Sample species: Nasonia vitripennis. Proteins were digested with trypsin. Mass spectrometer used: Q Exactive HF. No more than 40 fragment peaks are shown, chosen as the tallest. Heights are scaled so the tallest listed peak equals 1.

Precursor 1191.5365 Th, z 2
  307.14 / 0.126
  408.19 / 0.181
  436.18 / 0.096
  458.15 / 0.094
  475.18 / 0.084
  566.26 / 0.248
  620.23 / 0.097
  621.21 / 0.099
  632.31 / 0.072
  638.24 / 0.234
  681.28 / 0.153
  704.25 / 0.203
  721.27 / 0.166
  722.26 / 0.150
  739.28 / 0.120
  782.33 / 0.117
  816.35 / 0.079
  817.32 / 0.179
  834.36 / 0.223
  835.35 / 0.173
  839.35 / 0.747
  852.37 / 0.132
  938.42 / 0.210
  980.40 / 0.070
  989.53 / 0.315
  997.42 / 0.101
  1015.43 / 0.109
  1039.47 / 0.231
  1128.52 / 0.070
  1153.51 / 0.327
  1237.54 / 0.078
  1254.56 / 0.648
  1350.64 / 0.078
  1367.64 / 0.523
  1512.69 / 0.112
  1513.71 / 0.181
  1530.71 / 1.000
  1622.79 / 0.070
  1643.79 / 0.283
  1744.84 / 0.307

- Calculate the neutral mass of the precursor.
  M = (m/z − 1.00728) × 2 = 2381.058 Da.

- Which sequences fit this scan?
  1. SDTGNYTIYLTNTVGTDSATC(cam)K (0.99)

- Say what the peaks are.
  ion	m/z
y2	307.14
y3	408.19
y5	566.26
y6	681.28
y7	782.33
y8	839.35
y9	938.42
y10	1039.47
y11	1153.51
y12	1254.56
y13	1367.64
y14	1530.71
y15	1643.79
y16	1744.84
b5	475.18
b6	638.24
b7	739.28
b8	852.37
b9	1015.43
b10	1128.52
y12-17	1237.54
y14-18	1512.69
b5-17	458.15
b6-18	620.23
b6-17	621.21
b7-18	721.27
b7-17	722.26
b8-18	834.36
b9-18	997.42
int. TGNY	436.18

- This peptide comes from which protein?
  non-specific serine/threonine protein kinase (A0A7M7T6N7), residues 7380 to 7401 (not unique: other genes encoding it, 9).

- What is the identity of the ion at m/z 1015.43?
  m/z 1015.43, ion b9, the first 9 residues (SDTGNYTIY), charge 1+.